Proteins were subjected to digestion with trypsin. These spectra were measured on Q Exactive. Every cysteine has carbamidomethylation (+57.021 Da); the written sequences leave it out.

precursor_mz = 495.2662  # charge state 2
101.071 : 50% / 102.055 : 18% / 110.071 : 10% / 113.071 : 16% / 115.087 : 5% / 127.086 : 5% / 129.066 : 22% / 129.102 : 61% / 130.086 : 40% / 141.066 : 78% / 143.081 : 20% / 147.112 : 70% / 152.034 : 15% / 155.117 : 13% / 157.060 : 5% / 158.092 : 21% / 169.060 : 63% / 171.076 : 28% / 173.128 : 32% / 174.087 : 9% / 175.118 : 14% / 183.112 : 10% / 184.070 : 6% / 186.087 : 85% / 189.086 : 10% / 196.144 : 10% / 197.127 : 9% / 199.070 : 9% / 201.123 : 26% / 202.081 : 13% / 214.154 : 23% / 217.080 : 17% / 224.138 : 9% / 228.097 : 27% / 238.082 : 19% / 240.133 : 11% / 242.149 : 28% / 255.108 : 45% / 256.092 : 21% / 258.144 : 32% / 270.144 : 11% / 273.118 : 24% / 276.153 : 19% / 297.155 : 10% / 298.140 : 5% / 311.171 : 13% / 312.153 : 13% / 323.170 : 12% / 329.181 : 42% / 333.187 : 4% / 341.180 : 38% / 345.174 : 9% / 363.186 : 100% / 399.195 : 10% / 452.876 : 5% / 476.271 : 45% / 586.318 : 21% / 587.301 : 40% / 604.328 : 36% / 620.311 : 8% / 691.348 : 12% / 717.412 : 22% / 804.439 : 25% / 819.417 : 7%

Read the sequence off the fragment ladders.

For precursor m/z 495.2662 and charge 2+: neutral mass 988.518 Da.

The y ions, taken from the C-terminus, build up from water plus a proton (19.018):
y1 147.112: +128.094 = K
y2 276.153: +129.041 = E
y3 363.186: +87.033 = S
y4 476.271: +113.085 = L/I
y5 604.328: +128.057 = Q
y6 717.412: +113.084 = L/I
y7 804.439: +87.027 = S
From the last y ion to the intact peptide (MH+): 185.09 = a gap consistent with A + N, or G + Q

b series, N-terminal end first, starting from the mass of a proton (1.007):
b2 186.087: +185.080 = a gap consistent with A + N, or G + Q
b3 273.118: +87.031 = S

Sequence with mass gaps: <gap 185.080>SLQLSEK. L = Leu or Ile.

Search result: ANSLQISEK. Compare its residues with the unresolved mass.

AN accounts for the 185.080 gap (calc. 185.080).
Whole peptide: calculated 988.519 Da, measured 988.518.

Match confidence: 99%
Fragment ions:
m/z 147.11: y1
m/z 276.15: y2
m/z 363.19: y3
m/z 476.27: y4
m/z 604.33: y5
m/z 717.41: y6
m/z 804.44: y7
m/z 186.09: b2
m/z 273.12: b3
m/z 129.10: y1-H2O
m/z 130.09: y1-NH3
m/z 258.14: y2-H2O
m/z 345.17: y3-H2O
m/z 586.32: y5-H2O
m/z 587.30: y5-NH3
m/z 169.06: b2-NH3
m/z 255.11: b3-H2O
m/z 256.09: b3-NH3
m/z 158.09: a2
m/z 173.13: internal SL-CO
m/z 174.09: internal NS-CO
m/z 183.11: internal SL-H2O
m/z 184.07: internal NS-H2O
m/z 189.09: internal SE-CO
m/z 199.07: internal SE-H2O
m/z 201.12: internal SL
m/z 202.08: internal NS
m/z 214.15: internal LQ-CO
m/z 217.08: internal SE
m/z 242.15: internal LQ
m/z 311.17: internal SLQ-H2O
m/z 329.18: internal SLQ
m/z 101.07: Imm-Q
m/z 102.06: Imm-E